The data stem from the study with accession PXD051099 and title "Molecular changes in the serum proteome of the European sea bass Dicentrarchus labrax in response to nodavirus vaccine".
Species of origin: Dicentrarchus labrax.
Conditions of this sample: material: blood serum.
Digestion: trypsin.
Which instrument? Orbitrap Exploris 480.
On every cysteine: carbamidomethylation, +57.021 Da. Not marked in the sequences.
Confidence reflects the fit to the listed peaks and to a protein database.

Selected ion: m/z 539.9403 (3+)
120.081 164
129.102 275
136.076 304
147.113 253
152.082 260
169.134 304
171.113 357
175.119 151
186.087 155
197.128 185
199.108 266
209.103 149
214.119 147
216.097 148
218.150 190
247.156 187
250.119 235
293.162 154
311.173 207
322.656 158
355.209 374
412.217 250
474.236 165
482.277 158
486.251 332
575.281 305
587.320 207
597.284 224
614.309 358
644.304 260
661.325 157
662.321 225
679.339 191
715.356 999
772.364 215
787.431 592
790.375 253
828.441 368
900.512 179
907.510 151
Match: TPVNYSQLTQMHAK
Probability: 99%
Molecular formula: C70H112N20O22S; Precursor error: +0.6 ppm; Bonds covered: 11 of 13; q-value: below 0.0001; Source protein: Glutathione peroxidase (A0A8J9RWX6); Location: 70-83; Protein's organism: Dicentrarchus labrax
Fragment ions: 147.113 is y1, 218.150 is y2, 355.209 is y3, 486.251 is y4, 614.309 is y5, 715.356 is y6, 828.441 is y7, 199.108 is b2, 412.217 is b4, 575.281 is b5, 662.321 is b6, 790.375 is b7, 129.102 is y1-18, 597.284 is y5-17, 644.304 is b6-18, 772.364 is b7-18, 171.113 is a2, 169.134 is PV-28 internal, 197.128 is PV internal, 209.103 is HA internal, 214.119 is VN internal, 216.097 is SQ internal, 311.173 is PVN internal, 474.236 is PVNY internal, 136.076 is imm. Y